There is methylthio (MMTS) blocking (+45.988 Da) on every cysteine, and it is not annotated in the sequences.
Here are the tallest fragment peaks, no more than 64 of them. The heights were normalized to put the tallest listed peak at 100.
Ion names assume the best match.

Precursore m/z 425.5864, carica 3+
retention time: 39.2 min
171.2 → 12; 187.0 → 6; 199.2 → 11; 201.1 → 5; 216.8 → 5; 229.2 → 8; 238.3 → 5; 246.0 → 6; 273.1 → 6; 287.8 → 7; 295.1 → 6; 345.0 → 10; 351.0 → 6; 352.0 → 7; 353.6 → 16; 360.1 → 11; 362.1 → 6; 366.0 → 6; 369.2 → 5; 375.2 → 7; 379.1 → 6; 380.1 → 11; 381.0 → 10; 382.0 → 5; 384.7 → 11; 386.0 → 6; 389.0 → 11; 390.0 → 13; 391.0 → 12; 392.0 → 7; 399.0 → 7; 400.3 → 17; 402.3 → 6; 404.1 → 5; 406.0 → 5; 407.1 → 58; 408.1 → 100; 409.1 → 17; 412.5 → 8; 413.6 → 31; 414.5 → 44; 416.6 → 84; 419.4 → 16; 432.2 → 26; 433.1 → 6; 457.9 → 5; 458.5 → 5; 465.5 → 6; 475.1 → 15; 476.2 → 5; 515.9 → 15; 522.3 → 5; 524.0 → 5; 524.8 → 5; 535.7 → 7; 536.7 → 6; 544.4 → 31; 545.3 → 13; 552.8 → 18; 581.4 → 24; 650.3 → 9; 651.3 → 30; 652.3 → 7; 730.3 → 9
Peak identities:
  246.0 y(2) +AR
  345.0 y(3) +V
  432.2 y(4) +S
  416.6 y(8) 2+
  552.8 y(11) 2+ +GSK
  581.4 y(12) 2+ +G
  171.2 b(2) +LG
  730.3 b(8)
  433.1 y(4) isotope
Top hit: LGGSKSISISVAR (0.99)
Mods: none
Formula: C54H99N17O18
Monoisotopic mass: 1273.7354 Da
Bond coverage: 7 of 12
Observed mass: 1273.737 Da
Termini: one end was not made by the enzyme

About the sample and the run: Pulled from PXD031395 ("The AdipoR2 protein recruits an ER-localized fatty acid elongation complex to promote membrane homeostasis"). Species in the dataset: Caenorhabditis elegans and Homo sapiens. The sample: material: whole worms; extract: anti-HA immunoprecipitate; method: Orbitrap Fusion, CID ion trap. The proteins underwent trypsin digestion. Fragmented using CID. Low-resolution MS/MS; allow 0.5 m/z on fragment masses.